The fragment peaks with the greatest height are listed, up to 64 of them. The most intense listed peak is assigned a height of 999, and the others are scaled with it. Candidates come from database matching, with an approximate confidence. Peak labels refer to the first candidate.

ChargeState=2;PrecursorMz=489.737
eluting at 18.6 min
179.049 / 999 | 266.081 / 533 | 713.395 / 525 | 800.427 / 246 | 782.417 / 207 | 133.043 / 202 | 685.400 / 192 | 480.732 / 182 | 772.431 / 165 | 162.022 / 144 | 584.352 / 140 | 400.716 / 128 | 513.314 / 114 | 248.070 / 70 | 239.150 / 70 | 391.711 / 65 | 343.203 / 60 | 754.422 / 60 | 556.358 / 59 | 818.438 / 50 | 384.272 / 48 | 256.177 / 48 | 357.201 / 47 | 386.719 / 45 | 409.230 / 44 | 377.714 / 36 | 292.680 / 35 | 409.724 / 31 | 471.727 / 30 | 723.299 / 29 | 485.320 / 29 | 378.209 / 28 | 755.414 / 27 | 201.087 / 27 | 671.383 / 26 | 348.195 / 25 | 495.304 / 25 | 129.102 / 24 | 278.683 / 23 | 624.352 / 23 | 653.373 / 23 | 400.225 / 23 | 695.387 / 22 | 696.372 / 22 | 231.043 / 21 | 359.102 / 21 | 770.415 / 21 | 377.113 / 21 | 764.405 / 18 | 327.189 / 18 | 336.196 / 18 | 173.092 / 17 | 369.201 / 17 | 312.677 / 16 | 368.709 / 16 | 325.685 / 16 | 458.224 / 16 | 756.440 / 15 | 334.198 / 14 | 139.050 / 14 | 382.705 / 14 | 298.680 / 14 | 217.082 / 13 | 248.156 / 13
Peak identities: y1 = 179.049; y2 = 266.081; y6 = 723.299; b2 = 256.177; b3 = 384.272; b4 = 513.314; b5 = 584.352; b5^2 = 292.680; b6 = 713.395; b6^2 = 357.201; b7 = 800.427; b7^2 = 400.716; y2-H2O = 248.070; y3-H2O = 377.113; b2-NH3 = 239.150; b4-H2O = 495.304; b4-H2O^2 = 248.156; b6-H2O = 695.387; b6-NH3 = 696.372; b6-H2O^2 = 348.195; b7-H2O = 782.417; b7-H2O^2 = 391.711; a4 = 485.320; a5 = 556.358; a6 = 685.400; a7 = 772.431; p-H2O^2 = 480.732; internal EA-CO = 173.092; internal EA = 201.087; internal ES = 217.082; internal KEAE = 458.224; Imm-C(cam) = 133.043
Possible sequences:
  VRKEAESC(cam) (99%)
Modified residues: carbamidomethylation on C8 | Elemental formula: C38H67N13O15S | Explained intensity: 82% | From protein: Tubulin beta chain (LOC113494444, A0A7E5VJV7) | Protein positions: 120-127 | Residues whose order the peaks leave open: V1-R2

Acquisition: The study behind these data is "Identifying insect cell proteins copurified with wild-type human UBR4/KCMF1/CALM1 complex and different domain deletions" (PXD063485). The sample is from Trichoplusia ni. Sample conditions: strain: High Five cells; material: purified recombinant human UBR4/KCMF1/CALM1 complex with copurified insect proteins; extract: HisTrap affinity and size-exclusion purification. Cleavage enzyme: Asp-N. Mass spectrometer: Orbitrap Exploris 480. Fragmentation method: HCD.